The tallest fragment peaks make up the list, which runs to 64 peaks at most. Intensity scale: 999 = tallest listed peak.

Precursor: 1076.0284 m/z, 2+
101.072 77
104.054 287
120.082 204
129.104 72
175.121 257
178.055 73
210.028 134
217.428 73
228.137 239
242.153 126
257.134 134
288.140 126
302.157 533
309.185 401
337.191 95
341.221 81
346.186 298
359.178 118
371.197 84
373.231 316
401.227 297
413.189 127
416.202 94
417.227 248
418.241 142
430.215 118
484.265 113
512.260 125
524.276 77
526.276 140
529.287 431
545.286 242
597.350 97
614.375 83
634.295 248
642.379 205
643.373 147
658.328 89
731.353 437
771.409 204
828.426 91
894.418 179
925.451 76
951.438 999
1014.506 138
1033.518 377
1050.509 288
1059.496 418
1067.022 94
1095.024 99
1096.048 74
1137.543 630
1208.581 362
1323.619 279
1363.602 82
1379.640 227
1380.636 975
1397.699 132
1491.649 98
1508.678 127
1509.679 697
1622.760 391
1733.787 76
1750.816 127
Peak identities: {"y1": 175.121, "y3": 346.186, "y4": 417.227, "y5": 545.286, "y7": 731.353, "y8": 894.418, "y9": 951.438, "y10": 1050.509, "y11": 1137.543, "y12": 1208.581, "y13": 1323.619, "y14": 1380.636, "y15": 1509.679, "y16": 1622.760, "y17": 1750.816, "y18++": 925.451, "b3": 302.157, "b4": 401.227, "b5": 529.287, "b7": 771.409, "b10": 1014.506, "y14-NH3": 1363.602, "y17-NH3": 1733.787, "b5-NH3": 512.260, "a4": 373.231, "precursor-H2O++": 1067.022, "VQ internal": 228.137, "QL internal": 242.153, "GMV internal": 288.140, "VQL internal": 341.221, "MVQ internal": 359.178, "QLE internal": 371.197, "GMVQ internal": 416.202, "imm Q": 101.072, "imm M": 104.054}
Proposed peptides:
1) LGMVQLEGN(deam)ASVGYGEQAGNR: 0.99
Modified residues: deamidation on N9 | Chemical formula: C89H143N27O33S | Error: +16.7 ppm | Explained intensity: 69% | Protein match: ATP-dependent zinc metalloprotease FtsH (ftsH, A0AB35G1V3) | Neutral mass: 2150.042 Da | Residues the ladder does not order: L1-M3, G15-E16, G19-N20

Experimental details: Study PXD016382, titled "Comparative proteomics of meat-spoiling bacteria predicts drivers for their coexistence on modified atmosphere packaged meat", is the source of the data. Sample conditions: material: bacterial cells; medium: meat simulation medium; time: exponential growth phase. Protease: trypsin. MS2 spectra: HCD, acquired on Q Exactive HF-X.